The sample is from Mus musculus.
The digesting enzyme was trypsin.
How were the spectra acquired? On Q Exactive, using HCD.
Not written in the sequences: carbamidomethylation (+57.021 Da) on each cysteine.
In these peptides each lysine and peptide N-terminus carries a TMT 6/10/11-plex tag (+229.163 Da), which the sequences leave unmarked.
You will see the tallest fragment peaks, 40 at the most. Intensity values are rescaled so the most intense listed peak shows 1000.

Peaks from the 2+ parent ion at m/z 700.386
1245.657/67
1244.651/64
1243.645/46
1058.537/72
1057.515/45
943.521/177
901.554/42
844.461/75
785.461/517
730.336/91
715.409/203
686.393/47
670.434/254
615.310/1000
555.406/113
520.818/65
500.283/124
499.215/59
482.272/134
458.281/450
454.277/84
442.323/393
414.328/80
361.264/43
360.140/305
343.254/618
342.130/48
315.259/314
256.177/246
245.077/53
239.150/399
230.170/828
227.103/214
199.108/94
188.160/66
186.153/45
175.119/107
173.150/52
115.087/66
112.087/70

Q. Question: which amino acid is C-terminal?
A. D, that is, aspartate.

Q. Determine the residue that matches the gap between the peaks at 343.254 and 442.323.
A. For a gap of 99.069, the match is valine (V), with residue mass 99.068.

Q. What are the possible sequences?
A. LVIDDVRPED (prob. 99%)

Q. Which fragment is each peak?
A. 112.087 imm R-NH3 | 199.108 int(PE-CO) | 227.103 int(PE) | 230.170 whole tag | 245.077 y2-H2O | 256.177 int(VR) | 315.259 a1 | 342.130 y3-H2O | 343.254 b1 | 360.140 y3 | 414.328 a2 | 442.323 b2 | 482.272 int(VRPE) | 499.215 y4-NH3 | 520.818 b7 2+ | 555.406 b3 | 615.310 y5 | 670.434 b4 | 730.336 y6 | 785.461 b5 | 1057.515 y9

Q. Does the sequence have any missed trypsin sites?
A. No missed cleavages.

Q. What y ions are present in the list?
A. y3, y5, y6 and y9.